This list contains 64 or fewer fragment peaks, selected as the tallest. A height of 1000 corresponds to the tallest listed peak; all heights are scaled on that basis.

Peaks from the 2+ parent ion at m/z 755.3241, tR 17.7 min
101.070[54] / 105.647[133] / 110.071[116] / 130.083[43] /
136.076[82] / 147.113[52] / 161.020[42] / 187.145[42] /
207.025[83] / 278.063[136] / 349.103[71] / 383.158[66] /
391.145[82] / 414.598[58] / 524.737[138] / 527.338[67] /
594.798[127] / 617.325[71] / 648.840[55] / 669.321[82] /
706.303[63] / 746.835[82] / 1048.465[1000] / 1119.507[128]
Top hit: C[Methylthio]GALAPSGTSSGANDR
Assignment confidence: good
Modifications: methylthio (MMTS) blocking on C1
Error: -0.7 ppm
Explained intensity: 57%
Bond coverage: 5 of 15
From protein: Transcription initiation factor TFIID subunit 15b (TAF15B, Q94KD0)
Position in protein: 109-124
Organism: Arabidopsis thaliana
Measured neutral mass: 1508.634 Da
Ion assignments:
ion	m/z
y11	1048.465
y11²⁺	524.737
b3	278.063
y12	1119.507
b2	207.025
b4	391.145
y7	706.303

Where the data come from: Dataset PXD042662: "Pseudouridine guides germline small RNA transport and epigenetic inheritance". The sample was prepared from Arabidopsis thaliana. Cleavage enzyme: trypsin. The instrument in this experiment was Orbitrap Exploris 480.